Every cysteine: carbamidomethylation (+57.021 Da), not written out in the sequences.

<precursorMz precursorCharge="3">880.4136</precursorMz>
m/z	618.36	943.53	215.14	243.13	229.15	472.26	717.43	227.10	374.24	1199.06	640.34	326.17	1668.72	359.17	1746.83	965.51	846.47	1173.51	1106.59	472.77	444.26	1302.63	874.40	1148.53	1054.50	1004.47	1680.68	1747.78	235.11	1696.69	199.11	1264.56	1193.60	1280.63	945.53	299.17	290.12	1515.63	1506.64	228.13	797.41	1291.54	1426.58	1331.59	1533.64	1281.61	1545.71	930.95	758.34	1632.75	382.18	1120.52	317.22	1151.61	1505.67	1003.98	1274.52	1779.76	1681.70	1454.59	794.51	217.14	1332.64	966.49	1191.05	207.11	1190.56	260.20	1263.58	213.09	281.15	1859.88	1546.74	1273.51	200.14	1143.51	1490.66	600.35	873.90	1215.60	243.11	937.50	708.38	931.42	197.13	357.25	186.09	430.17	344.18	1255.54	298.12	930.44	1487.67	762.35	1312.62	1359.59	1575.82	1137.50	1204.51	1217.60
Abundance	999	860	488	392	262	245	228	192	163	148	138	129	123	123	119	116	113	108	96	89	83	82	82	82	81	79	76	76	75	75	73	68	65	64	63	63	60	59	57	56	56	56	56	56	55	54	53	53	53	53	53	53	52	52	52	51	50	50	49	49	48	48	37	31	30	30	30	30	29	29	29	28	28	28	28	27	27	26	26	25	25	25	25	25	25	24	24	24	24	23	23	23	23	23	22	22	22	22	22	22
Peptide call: none found
Neutral mass: 2638.219 Da

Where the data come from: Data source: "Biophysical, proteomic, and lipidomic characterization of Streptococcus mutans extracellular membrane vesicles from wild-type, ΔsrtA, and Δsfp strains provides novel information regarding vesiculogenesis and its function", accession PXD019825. Origin (species): Streptococcus mutans serotype C. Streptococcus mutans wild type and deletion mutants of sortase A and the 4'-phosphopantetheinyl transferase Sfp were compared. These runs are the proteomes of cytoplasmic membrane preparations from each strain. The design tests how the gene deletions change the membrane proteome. Experimental condition: material: cytoplasmic membrane; medium: Terleckyj defined medium; genotype: srtA deletion. Protease used: trypsin. The spectra were recorded on Q Exactive HF.